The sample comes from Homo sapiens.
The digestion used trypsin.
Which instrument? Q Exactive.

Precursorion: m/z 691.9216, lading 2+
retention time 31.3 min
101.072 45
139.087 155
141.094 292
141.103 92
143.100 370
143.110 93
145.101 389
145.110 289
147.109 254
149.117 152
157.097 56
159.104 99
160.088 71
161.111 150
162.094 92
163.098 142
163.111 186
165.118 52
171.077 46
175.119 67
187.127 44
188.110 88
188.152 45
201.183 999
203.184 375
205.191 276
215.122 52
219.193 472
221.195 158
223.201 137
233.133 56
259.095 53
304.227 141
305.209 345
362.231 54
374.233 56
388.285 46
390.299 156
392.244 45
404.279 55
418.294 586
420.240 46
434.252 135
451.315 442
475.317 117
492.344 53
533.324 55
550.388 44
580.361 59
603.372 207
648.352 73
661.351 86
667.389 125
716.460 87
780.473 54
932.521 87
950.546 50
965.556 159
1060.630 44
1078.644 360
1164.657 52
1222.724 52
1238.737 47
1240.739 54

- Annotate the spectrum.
  101.072: imm(Q), 305.209: whole tag, 390.299: a1, 418.294: b1, 451.315: y1, 475.317: b2, 580.361: y2, 603.372: b3, 667.389: y3, 716.460: b4, 780.473: y4, 932.521: b6, 965.556: y6

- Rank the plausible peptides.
  (+304.21)-IGQLSEK(+304.21)
Estimated confidence: 98%

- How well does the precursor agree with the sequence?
  Since the calculated m/z is 691.9268, the error works out to -7.5 ppm.

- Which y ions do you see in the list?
  y1, y2, y3, y4 and y6.